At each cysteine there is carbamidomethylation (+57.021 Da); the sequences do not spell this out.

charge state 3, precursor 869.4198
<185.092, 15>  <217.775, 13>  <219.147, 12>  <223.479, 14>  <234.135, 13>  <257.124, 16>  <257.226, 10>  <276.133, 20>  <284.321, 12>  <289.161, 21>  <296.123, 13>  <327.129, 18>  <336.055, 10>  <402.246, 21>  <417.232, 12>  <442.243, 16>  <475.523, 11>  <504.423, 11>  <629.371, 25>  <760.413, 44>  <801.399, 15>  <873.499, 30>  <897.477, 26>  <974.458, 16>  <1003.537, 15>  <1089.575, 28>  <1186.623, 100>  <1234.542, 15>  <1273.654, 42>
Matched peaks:
289.161,y2
402.246,y3
629.371,y5
760.413,y6
873.499,y7
1089.575,y9
1186.623,y10
1273.654,y11
974.458,b9
1234.542,b11
219.147,a2
185.092,int(SP)
257.124,int(QQ)
276.133,int(FQ)
Proposed peptide: VFQQLAGDDMEVSPSELMNILNR
ID confidence: highly likely
Runners-up: none
Modifications: none; Calculated monoisotopic mass: 2605.2516 Da; Intensity explained: 66%; Cleavages seen: 10 of 22; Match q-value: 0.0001; Neutral mass: 2605.238 Da

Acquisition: Sample: Sparus aurata. Sample conditions: material: liver; trial: overcrowding; time: 54 days. The proteins were cleaved with trypsin. The mass spectrometer was Q Exactive.